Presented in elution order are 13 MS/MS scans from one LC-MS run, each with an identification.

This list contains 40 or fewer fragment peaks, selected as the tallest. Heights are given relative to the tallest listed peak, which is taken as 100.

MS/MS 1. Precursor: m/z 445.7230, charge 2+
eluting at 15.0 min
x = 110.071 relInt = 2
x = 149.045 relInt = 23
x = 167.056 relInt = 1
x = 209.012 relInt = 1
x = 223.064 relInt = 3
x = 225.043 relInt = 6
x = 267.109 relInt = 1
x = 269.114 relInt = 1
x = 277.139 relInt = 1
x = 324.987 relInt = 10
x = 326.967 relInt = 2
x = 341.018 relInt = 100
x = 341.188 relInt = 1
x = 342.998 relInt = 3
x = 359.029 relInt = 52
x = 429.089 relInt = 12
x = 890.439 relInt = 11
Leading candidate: HEGKVASY
Certainty: probable
Source protein: 1,4-alpha-glucan-branching enzyme (GBE1, Q04446); Protein's organism: Homo sapiens; Residues whose order the peaks leave open: H1-E2, G3-A6, S7-Y8
Interpreted peaks:
y2: 269.114
b2: 267.109
prec: 890.439
immonium H: 110.071

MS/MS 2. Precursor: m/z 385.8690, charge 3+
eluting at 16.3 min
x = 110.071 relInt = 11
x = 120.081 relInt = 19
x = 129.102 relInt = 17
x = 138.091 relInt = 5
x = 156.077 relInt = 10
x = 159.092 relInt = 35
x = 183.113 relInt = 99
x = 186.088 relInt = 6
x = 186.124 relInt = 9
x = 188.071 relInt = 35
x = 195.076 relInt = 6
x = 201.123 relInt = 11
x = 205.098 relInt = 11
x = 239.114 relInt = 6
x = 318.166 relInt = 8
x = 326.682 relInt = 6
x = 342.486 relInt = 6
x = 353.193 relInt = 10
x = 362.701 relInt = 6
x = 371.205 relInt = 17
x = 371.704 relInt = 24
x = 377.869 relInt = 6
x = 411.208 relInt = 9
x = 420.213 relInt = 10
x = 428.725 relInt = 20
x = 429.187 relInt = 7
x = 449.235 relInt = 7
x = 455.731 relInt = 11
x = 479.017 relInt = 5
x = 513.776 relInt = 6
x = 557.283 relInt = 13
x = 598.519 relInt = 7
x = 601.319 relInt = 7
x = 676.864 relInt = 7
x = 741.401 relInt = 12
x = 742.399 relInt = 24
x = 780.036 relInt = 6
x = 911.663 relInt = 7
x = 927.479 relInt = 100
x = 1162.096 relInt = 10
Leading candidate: EVANGKKSHW
Certainty: confident
Source protein: CCR4-NOT transcription complex subunit 6-like (CNOT6L, Q96LI5); Protein's organism: Homo sapiens; Residues whose order the peaks leave open: G5-K6, S8-H9
Interpreted peaks:
y1: 205.098
y3: 429.187
y4: 557.283
y6: 742.399
y6++: 371.704
y7++: 428.725
y8: 927.479
y9++: 513.776
y6-H2O++: 362.701
y7-NH3++: 420.213
y8-NH3++: 455.731
a2: 201.123
internal AN: 186.088
internal GK: 186.124
internal KSH: 353.193
internal ANGK: 371.205
immonium H: 110.071
immonium W: 159.092

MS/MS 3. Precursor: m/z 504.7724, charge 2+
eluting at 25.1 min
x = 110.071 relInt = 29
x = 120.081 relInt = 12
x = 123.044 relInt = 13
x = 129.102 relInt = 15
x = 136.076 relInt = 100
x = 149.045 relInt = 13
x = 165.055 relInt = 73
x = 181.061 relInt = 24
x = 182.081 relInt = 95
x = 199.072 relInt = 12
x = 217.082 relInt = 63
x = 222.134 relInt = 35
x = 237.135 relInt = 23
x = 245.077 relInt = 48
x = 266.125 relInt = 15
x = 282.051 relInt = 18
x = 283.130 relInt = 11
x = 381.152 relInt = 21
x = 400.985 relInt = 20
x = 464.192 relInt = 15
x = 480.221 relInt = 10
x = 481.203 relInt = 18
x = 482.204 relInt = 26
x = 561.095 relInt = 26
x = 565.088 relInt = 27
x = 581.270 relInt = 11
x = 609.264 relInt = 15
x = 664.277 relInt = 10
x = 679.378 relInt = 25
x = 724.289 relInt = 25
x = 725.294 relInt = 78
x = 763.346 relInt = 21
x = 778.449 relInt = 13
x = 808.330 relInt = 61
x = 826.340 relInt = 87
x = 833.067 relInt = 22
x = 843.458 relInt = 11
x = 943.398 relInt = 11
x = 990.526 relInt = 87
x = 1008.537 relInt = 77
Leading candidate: ETVGEKKAF
Certainty: probable
Next best: ETVKTLNGF [unlikely]
Another sequence also explains some of the peaks.
Source protein: Serine/threonine-protein kinase SMG1 (SMG1, Q96Q15); Protein's organism: Homo sapiens; Residues whose order the peaks leave open: E1-T2, G4-A8
Interpreted peaks, taking the likeliest candidate:
y6: 679.378
y7: 778.449
b8: 843.458
prec: 1008.537
immonium F: 120.081

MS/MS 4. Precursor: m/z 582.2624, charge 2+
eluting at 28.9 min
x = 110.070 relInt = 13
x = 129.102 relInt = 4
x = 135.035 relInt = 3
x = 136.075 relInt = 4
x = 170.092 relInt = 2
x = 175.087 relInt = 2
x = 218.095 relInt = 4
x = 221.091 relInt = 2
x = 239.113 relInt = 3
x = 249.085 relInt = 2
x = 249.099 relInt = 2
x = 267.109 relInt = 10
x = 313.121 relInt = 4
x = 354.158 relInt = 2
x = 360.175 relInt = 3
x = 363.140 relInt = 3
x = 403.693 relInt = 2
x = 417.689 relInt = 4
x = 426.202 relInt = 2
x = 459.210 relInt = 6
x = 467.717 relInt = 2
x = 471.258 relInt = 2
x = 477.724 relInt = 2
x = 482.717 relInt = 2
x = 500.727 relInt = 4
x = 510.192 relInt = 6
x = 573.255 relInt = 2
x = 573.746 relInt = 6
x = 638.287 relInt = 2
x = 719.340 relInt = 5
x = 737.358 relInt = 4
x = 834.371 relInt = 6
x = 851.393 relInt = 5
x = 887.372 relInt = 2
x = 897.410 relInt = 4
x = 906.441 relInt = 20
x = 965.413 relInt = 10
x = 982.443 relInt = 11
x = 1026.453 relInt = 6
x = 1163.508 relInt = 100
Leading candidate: HENEKVNMY
Certainty: confident
Source protein: Probable E3 ubiquitin-protein ligase MID2 (MID2, Q9UJV3); Protein's organism: Homo sapiens; Residues whose order the peaks leave open: N3-E4
Interpreted peaks:
y2: 313.121
y7: 897.410
y8: 1026.453
b2: 267.109
b4: 510.192
b5: 638.287
b6: 737.358
b7: 851.393
b7++: 426.202
b8: 982.443
b2-H2O: 249.099
b3-H2O: 363.140
b6-H2O: 719.340
b6-H2O++: 360.175
b7-NH3: 834.371
b7-NH3++: 417.689
b8-NH3: 965.413
b8-H2O++: 482.717
a2: 239.113
prec-H2O++: 573.255
prec-NH3++: 573.746
prec: 1163.508
internal NEKV: 471.258
immonium H: 110.070
immonium Y: 136.075

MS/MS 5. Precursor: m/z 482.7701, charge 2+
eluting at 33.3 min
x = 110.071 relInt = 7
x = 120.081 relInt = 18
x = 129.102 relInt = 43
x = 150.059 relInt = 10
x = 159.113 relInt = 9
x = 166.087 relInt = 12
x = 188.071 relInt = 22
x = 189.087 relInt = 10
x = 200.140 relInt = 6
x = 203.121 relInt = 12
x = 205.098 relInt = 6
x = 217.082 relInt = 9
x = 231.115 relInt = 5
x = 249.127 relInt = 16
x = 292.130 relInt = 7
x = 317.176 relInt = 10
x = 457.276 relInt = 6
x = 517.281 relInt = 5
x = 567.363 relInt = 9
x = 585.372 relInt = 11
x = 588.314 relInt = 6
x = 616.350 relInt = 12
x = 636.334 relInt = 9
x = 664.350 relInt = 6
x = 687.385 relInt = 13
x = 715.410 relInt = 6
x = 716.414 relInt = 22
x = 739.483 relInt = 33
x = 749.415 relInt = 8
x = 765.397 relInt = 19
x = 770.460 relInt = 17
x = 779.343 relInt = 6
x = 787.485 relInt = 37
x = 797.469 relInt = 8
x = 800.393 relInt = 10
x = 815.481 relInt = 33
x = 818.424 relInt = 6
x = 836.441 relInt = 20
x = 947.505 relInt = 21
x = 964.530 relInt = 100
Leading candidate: KATGKVMVM
Certainty: confident
Source protein: LIM domain kinase 2 (LIMK2, P53671); Protein's organism: Homo sapiens; Residues whose order the peaks leave open: G4-V6
Interpreted peaks:
y1: 150.059
y2: 249.127
y6: 664.350
y7: 765.397
y8: 836.441
b2: 200.140
b6: 585.372
b7: 716.414
b8: 815.481
y2-H2O: 231.115
y8-H2O: 818.424
b6-H2O: 567.363
b8-H2O: 797.469
a8: 787.485
prec: 964.530

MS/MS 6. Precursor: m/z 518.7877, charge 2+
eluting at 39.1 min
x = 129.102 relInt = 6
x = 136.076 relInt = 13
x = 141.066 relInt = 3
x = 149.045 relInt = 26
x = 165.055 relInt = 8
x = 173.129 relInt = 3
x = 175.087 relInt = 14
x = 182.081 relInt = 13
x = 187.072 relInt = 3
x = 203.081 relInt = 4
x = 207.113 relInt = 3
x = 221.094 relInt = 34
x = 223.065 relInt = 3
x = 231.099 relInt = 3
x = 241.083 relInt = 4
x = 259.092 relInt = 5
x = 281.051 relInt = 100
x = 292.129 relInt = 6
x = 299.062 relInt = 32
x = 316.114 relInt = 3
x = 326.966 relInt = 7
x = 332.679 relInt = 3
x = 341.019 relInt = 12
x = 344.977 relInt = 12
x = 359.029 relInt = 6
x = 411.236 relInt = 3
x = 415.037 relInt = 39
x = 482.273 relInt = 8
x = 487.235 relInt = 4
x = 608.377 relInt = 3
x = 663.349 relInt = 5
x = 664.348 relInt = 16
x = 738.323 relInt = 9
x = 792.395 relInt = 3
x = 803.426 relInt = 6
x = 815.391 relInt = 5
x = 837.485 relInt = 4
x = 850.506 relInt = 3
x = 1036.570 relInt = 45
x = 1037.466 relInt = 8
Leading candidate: GEELKVKAY
Certainty: probable
Source protein: Ubiquitin-like-conjugating enzyme ATG3 (ATG3, Q9NT62); Protein's organism: Homo sapiens; Residues whose order the peaks leave open: G1-E2, K5-A8
Interpreted peaks:
y1: 182.081
y5: 608.377
y7: 850.506
b2: 187.072
b3: 316.114
b8-H2O: 837.485
prec: 1036.570
immonium Y: 136.076

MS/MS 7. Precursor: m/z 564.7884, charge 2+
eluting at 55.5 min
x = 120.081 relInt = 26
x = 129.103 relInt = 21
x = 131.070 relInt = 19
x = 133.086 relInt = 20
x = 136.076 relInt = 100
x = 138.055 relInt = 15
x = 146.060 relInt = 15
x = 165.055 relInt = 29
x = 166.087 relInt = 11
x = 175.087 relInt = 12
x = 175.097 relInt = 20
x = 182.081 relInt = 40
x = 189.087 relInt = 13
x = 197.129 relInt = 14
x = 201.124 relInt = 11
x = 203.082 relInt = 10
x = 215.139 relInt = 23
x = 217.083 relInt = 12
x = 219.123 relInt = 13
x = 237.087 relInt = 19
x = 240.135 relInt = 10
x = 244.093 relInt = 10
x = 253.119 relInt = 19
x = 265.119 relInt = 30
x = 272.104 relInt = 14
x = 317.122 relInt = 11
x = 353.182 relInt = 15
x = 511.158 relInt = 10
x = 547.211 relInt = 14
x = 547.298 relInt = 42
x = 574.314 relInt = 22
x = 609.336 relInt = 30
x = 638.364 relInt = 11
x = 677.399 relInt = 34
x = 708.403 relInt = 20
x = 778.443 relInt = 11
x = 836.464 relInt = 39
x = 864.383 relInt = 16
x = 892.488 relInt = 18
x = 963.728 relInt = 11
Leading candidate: YEQVLRSAY
Certainty: confident
Source protein: Beta-1,4-galactosyltransferase 5 (B4GALT5, O43286); Protein's organism: Homo sapiens; Residues whose order the peaks leave open: Y1-E2, L5-S7
Interpreted peaks:
y1: 182.081
y2: 253.119
y5: 609.336
y6: 708.403
y7: 836.464
a2: 265.119
immonium Y: 136.076

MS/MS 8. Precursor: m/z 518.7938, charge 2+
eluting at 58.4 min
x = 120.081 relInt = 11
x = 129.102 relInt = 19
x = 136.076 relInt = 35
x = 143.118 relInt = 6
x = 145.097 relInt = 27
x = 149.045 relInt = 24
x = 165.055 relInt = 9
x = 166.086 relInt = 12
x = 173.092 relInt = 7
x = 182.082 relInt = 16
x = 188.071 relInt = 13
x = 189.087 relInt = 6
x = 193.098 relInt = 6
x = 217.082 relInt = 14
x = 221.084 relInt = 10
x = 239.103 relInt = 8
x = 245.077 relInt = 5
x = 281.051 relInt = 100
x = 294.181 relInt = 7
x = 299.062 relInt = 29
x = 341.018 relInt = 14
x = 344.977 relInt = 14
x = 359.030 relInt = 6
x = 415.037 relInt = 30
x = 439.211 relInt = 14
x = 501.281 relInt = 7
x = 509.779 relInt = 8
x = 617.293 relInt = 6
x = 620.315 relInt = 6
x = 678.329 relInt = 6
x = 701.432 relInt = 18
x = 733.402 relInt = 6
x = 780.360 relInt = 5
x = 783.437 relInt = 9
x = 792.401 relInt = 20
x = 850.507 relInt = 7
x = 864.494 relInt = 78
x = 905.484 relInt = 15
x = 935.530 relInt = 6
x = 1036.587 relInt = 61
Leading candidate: TAYTRAQLL
Certainty: confident
Source protein: Pancreas/duodenum homeobox protein 1 (PDX1, P52945); Protein's organism: Homo sapiens; Residues whose order the peaks leave open: T4-Q7
Interpreted peaks:
y6: 701.432
y7: 864.494
y8: 935.530
b2: 173.092
b7: 792.401
b8: 905.484
a2: 145.097
immonium Y: 136.076

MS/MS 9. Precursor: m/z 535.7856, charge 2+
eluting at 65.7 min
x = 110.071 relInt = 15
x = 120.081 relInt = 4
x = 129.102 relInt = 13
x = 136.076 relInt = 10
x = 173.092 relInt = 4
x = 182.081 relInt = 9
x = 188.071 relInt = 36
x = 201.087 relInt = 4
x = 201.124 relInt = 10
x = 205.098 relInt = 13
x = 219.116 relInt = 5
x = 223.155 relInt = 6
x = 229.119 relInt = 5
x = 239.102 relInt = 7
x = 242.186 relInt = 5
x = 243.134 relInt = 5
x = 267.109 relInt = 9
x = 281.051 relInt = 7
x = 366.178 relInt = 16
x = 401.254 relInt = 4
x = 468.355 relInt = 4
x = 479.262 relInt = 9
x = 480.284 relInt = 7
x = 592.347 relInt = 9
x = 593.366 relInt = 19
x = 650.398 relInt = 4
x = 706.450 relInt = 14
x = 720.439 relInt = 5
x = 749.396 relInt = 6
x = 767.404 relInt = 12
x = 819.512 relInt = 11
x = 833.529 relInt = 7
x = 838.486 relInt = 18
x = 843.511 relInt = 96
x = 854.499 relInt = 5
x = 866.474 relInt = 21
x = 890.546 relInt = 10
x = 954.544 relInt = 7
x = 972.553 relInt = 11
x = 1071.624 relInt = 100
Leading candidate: DTHKATLVW
Certainty: probable
Source protein: Transcriptional-regulating factor 1 (TRERF1, Q96PN7); Protein's organism: Homo sapiens; Residues whose order the peaks leave open: D1-T2, H3-L7
Interpreted peaks:
y1: 205.098
y7: 854.499
b7: 767.404
b8: 866.474
b7-H2O: 749.396
immonium H: 110.071
Probable second peptide in the scan: VEHILKIGY, 2+, precursor 536.31. Ions: y1 182.081, b2 229.119, y2 239.102, b3 366.178, b4 479.262, y4 480.284, b5 592.347, y5 593.366, y6 706.450, b6 720.439, b7 833.529, y7 843.511, b8 890.546, y8 972.553

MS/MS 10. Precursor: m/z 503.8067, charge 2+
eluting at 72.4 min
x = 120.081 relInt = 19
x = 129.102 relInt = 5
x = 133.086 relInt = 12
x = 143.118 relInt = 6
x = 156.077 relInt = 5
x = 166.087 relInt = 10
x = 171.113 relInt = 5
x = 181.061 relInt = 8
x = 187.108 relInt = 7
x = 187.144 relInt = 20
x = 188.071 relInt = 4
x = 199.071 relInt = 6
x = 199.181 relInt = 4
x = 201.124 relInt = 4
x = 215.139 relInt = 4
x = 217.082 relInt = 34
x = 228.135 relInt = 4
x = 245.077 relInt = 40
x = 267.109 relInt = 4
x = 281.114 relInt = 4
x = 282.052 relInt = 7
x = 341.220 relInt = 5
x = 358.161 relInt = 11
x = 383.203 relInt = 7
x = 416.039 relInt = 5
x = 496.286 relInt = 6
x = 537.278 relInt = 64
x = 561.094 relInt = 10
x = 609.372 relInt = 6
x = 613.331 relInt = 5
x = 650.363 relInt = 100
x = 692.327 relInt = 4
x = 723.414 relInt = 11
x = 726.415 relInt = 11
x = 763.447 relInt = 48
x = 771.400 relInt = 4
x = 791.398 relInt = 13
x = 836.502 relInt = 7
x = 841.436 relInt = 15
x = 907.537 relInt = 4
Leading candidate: VAINLIVQH
Certainty: probable
Residues whose order the peaks leave open: V7-Q8
Interpreted peaks:
y1: 156.077
y3: 383.203
y4: 496.286
y5: 609.372
y6: 723.414
y7: 836.502
y8: 907.537
b2: 171.113
y2-NH3: 267.109
a2: 143.118
Probable second peptide in the scan: DEILGRSAF, 2+, precursor 504.26. Ions: y1 166.087, b2 245.077, b3 358.161, y5 537.278, y6 650.363, y7 763.447, b7 771.400

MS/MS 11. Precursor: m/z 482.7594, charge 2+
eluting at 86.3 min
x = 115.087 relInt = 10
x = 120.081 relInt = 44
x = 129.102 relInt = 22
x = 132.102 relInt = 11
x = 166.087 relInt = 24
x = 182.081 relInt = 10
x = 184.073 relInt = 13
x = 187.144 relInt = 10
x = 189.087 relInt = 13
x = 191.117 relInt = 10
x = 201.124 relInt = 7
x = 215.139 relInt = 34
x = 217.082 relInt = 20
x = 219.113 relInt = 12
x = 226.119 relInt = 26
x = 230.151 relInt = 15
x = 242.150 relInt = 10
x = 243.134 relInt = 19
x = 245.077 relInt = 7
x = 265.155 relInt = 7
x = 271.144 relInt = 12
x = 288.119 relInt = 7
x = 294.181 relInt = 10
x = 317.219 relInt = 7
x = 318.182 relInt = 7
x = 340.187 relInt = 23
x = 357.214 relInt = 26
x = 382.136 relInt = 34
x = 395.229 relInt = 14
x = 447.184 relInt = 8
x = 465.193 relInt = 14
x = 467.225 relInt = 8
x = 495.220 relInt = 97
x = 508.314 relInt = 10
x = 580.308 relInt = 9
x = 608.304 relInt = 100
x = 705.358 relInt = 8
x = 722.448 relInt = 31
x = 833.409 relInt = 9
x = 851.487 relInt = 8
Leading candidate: DEHLIPQL
Certainty: confident
Source protein: Bromodomain and WD repeat-containing protein 1 (BRWD1, Q9NSI6); Protein's organism: Homo sapiens; Residues whose order the peaks leave open: D1-E2
Interpreted peaks:
y1: 132.102
y3: 357.214
b2: 245.077
b3: 382.136
b4: 495.220
b5: 608.304
b6: 705.358
b7: 833.409
y2-H2O: 242.150
y2-NH3: 243.134
y3-NH3: 340.187
a2: 217.082
a4: 467.225
a5: 580.308
internal PQ: 226.119
Probable second peptide in the scan: LETLITKF, 2+, precursor 482.79. Ions: y1 166.087, y2 294.181, y3 395.229, y4 508.314, y6 722.448, y7 851.487

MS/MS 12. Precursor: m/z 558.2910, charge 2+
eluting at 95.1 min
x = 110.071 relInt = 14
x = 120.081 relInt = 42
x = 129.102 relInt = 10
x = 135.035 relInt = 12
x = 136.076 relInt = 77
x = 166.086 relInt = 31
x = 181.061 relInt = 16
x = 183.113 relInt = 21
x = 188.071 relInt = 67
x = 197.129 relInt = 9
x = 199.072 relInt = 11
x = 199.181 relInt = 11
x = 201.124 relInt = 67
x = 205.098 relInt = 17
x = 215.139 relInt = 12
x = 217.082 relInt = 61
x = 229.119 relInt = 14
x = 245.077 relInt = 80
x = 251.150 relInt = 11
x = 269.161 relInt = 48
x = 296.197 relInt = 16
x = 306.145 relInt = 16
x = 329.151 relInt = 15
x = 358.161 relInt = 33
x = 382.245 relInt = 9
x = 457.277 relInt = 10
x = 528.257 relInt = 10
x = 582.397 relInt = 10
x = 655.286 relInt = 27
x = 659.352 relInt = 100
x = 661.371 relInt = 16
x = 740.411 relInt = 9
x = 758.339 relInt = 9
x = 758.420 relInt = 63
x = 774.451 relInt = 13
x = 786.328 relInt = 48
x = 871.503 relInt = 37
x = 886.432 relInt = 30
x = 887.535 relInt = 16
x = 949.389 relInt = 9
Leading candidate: DELVYNIHL
Certainty: confident
Source protein: Large ribosomal subunit protein uL1 (RPL10A, P62906); Protein's organism: Homo sapiens; Residues whose order the peaks leave open: D1-E2, Y5-N6, H8-L9
Interpreted peaks:
y2: 269.161
y3: 382.245
y5: 659.352
y6: 758.420
y7: 871.503
b2: 245.077
b3: 358.161
y2-H2O: 251.150
a2: 217.082
internal YNIH: 528.257
immonium H: 110.071
immonium Y: 136.076

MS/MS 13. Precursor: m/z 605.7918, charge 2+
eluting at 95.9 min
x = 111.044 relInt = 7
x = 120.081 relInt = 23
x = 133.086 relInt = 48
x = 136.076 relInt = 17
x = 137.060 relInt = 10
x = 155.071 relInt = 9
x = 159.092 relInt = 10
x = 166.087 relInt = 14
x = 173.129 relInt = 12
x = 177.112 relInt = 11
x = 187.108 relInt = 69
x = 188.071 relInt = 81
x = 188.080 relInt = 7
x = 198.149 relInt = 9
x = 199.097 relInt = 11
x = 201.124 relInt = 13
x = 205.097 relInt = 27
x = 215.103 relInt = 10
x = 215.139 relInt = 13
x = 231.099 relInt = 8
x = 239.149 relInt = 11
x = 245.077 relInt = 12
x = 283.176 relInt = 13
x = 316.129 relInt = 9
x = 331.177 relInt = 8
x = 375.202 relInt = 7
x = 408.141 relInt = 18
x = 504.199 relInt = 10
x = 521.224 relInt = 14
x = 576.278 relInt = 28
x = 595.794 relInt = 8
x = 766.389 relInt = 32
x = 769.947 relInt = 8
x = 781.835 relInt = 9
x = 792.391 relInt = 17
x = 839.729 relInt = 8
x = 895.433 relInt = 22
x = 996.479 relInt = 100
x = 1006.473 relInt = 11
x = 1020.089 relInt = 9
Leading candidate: DVTEYRLEW
Certainty: confident
Source protein: Fibronectin type-III domain-containing protein 3A (FNDC3A, Q9Y2H6); Protein's organism: Homo sapiens; Residues whose order the peaks leave open: D1-V2, Y5-E8
Interpreted peaks:
y1: 205.097
y5: 766.389
y6: 895.433
y7: 996.479
b2: 215.103
y2-H2O: 316.129
a2: 187.108
internal VT-CO: 173.129
internal VT: 201.124
internal TE: 231.099
immonium Y: 136.076
immonium W: 159.092

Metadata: Sampled organism(s): Homo sapiens. Recorded for this sample: material: primary tumor tissue (large intestine); clinical group: colorectal adenocarcinoma; extract: HLA class I peptides (W6/32 immunoprecipitation). The peptides were not produced by a protease digestion step. Instrument for these spectra: Orbitrap Ascend.